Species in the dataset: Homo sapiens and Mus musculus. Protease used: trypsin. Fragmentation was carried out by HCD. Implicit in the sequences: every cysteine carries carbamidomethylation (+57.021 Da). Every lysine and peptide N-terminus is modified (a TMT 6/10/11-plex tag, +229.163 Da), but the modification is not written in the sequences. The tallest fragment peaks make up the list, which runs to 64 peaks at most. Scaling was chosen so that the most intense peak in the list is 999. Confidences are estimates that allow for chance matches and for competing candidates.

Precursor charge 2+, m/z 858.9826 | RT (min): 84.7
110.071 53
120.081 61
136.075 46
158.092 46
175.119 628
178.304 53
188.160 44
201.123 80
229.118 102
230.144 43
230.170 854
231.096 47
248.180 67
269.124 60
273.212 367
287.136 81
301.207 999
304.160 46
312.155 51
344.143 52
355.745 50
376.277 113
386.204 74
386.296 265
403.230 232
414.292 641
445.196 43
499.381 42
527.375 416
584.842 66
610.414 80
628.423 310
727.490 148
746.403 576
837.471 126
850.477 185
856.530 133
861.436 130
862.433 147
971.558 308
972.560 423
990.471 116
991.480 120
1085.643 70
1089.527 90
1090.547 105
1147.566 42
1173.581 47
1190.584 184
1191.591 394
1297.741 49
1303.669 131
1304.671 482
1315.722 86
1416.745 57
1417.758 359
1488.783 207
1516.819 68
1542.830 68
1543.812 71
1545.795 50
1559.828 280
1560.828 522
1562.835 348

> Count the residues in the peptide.
A total of 13 residues.

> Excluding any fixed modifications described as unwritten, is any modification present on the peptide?
No, none.

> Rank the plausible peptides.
{"AILTVEDLTEVER": 0.99}

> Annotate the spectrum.
175.119: y1, 304.160: y2, 403.230: y3, 746.403: y6, 861.436: y7, 990.471: y8, 1089.527: y9, 1190.584: y10, 1303.669: y11, 1416.745: y12, 301.207: b1, 414.292: b2, 527.375: b3, 628.423: b4, 727.490: b5, 856.530: b6, 971.558: b7, 1542.830: b12, 158.092: y1-NH3, 287.136: y2-NH3, 386.204: y3-NH3, 610.414: b4-H2O, 273.212: a1, 386.296: a2, 499.381: a3, 850.477: precursor-NH3++, 201.123: int TV, 229.118: int VE, 231.096: int TE, 344.143: int VED, 230.170: intact tag, 991.480: y8 iso1